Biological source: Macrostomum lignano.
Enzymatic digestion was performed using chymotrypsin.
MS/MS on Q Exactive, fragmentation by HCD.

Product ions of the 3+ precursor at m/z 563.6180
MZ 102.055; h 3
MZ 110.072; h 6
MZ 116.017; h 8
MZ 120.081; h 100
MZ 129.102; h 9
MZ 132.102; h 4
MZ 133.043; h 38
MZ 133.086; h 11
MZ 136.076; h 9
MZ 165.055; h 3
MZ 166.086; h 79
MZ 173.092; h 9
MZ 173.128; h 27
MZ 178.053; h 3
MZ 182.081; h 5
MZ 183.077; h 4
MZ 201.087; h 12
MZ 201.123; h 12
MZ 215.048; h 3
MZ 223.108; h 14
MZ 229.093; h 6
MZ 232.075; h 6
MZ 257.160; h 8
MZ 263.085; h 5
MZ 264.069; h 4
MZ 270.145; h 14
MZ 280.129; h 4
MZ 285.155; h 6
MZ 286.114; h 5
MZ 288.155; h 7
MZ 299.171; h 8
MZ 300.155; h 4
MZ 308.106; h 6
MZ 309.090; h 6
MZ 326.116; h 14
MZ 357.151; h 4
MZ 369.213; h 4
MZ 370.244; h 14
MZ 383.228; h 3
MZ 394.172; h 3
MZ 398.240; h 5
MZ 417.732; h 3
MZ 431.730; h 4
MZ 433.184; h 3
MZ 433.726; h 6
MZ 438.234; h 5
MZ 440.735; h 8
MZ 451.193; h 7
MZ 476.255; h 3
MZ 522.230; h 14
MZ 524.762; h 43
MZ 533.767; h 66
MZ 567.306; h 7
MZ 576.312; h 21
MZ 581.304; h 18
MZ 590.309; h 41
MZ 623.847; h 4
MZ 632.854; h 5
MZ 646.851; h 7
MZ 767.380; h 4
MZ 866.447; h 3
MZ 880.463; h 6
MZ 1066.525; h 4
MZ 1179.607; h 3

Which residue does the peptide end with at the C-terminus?
Phenylalanine, written F.

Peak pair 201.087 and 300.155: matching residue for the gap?
Between the peaks lies a gap of 99.068, matching valine (V), for which the residue mass is 99.068.

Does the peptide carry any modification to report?
Yes. Modification entry: carbamidomethylation on C14.

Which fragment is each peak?
120.081 immonium F; 166.086 y1; 533.767 b10(2+); 524.762 b10-H2O(2+); 590.309 b11(2+); 133.043 immonium C(cam); 581.304 b11-H2O(2+); 326.116 y2; 201.087 b2; 173.092 a2; 440.735 b8(2+); 646.851 b12(2+); 308.106 y2-H2O; 880.463 b8; 232.075 internal AC(cam); 110.072 immonium H; 300.155 b3; 1066.525 b10; 431.730 b8-H2O(2+); 183.077 b2-H2O; 476.255 b9(2+); 102.055 a1; 1179.607 b11

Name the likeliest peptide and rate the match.
EAVSSRIHADLIAC(cam)F
Confidence in the match: high, 99%